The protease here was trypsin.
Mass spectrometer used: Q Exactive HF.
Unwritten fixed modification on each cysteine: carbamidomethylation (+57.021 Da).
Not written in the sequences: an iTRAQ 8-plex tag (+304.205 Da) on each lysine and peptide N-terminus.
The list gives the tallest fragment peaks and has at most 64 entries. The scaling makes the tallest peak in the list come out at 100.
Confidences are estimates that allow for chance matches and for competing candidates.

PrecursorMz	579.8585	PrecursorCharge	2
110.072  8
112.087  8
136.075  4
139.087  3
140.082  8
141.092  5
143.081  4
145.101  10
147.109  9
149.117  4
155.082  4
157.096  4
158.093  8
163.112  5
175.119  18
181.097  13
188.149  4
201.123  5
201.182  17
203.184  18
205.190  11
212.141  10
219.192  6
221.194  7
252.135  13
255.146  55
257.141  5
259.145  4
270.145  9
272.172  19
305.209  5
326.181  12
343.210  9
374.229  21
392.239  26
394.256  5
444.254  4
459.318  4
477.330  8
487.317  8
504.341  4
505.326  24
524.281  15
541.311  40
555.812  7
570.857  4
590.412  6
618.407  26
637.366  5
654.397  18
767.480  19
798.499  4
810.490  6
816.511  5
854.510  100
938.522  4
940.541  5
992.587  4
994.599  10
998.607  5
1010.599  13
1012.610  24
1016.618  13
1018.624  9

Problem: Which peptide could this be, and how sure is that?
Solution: SILPTAPR
Assignment confidence: very strong

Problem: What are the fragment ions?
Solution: 112.087 is Imm-R-NH3 | 158.093 is y1-NH3 | 175.119 is y1 | 252.135 is internal-PTA-H2O | 255.146 is y2-NH3 | 270.145 is internal-PTA | 272.172 is y2 | 326.181 is y3-NH3 | 343.210 is y3 | 392.239 is b1 | 444.254 is y4 | 477.330 is a2 | 487.317 is b2-H2O | 505.326 is b2 | 524.281 is y5-NH3 | 541.311 is y5 | 570.857 is parent-H2O++ | 590.412 is a3 | 618.407 is b3 | 637.366 is y6-NH3 | 654.397 is y6 | 767.480 is y7 | 798.499 is b5-H2O | 816.511 is b5

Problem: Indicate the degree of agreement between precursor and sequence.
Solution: Calculated m/z 579.8610 implies an error of -4.4 ppm.

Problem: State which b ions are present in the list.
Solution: b1, b2, b3 and b5.

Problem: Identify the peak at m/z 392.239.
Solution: m/z 392.239 is due to b1, that is, the first residue (S), charge 1+.

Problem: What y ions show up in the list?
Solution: y1, y2, y3, y4, y5, y6 and y7.